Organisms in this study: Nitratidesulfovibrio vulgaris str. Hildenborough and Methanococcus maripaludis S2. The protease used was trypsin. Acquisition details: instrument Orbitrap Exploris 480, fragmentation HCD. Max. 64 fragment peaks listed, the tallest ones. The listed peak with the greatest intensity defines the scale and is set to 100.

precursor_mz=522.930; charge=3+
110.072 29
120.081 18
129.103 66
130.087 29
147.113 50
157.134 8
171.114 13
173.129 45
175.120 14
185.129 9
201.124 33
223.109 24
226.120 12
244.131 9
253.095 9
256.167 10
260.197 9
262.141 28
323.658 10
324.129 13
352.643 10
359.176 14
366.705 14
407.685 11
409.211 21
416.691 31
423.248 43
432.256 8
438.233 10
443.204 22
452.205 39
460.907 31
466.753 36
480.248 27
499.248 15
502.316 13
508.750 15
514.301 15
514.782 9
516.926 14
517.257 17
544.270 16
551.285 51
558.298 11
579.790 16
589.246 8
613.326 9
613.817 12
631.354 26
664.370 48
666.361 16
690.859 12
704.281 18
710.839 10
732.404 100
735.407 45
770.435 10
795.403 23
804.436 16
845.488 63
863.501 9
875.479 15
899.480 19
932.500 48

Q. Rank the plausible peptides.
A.
1. ADHQHDKALAAFDK (99%)

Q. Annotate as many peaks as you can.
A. H immonium at 110.072, F immonium at 120.081, y1-18 at 129.103, y1-17 at 130.087, y1 at 147.113, internal AL-28 at 157.134, internal AL at 185.129, y2-18 at 244.131, internal DH at 253.095, internal ALA at 256.167, y2 at 262.141, b3 at 324.129, b6^2 at 352.643, b7-18^2 at 407.685, y3 at 409.211, b7^2 at 416.691, y8-18^2 at 423.248, y8^2 at 432.256, b8-18^2 at 443.204, b8^2 at 452.205, y12^3 at 460.907, y4 at 480.248, y13^3 at 499.248, b9^2 at 508.750, parent-18^3 at 516.926, parent-17^3 at 517.257, b10^2 at 544.270, y5 at 551.285, y10^2 at 558.298, b11^2 at 579.790, b5 at 589.246, y11-18^2 at 613.326, y11-17^2 at 613.817, y6 at 664.370, y12^2 at 690.859, b6 at 704.281, b13^2 at 710.839, y7 at 735.407, y8-18 at 845.488, y8 at 863.501
Probable second peptide in the scan: LGAFRPQEK [z=2] - b2 at 171.114, b7 at 770.435, y6 at 804.436, y7 at 875.479, b8 at 899.480, y8 at 932.500